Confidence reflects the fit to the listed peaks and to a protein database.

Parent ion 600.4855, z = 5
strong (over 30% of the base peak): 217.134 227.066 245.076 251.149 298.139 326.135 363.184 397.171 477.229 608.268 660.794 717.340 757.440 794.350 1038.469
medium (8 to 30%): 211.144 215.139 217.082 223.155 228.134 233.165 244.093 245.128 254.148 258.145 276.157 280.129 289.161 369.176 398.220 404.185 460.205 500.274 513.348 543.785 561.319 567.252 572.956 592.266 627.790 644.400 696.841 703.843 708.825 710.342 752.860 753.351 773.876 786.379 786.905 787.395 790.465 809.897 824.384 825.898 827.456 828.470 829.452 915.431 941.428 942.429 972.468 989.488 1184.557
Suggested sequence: EDVALNENHFYQHIHLPFWMNSEK (prob. 90%)
Molecular formula: C137H192N36O39S
Calculated mass: 2997.3868 Da
Precursor error: +1.4 ppm
Bond coverage: 11 of 23
Organism: Diaphorina citri
Observed mass: 2997.391 Da
Stretches of unproven order: E1-D2, V3-L5, E7-F10, Y11-L16, E23-K24
Marked peaks:
276.157,y2
363.184,y3
477.229,y4
608.268,y5
794.350,y6
941.428,y7
1038.469,y8
915.431,y14^2
786.379,y18^3
824.384,y19^3
245.076,b2
258.145,y2-H2O
460.205,y4-NH3
227.066,b2-H2O
326.135,b3-H2O
397.171,b4-H2O
753.351,b7-H2O
972.468,b16-NH3^2
217.082,a2
211.144,int LP
217.134,int PF-CO
223.155,int HI-CO
228.134,int LN
244.093,int NE
245.128,int PF
251.149,int HI
942.429,y7 isotope

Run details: The sample is from Diaphorina citri. Whole psyllids cryoground, TCA/acetone precipitation, urea/TEAB resuspension, DTT reduction, MMTS alkylation, trypsin digestion, MCX SPE cleanup; LC-MS/MS on a Q Exactive. The proteins had been digested by trypsin. Which instrument? Q Exactive.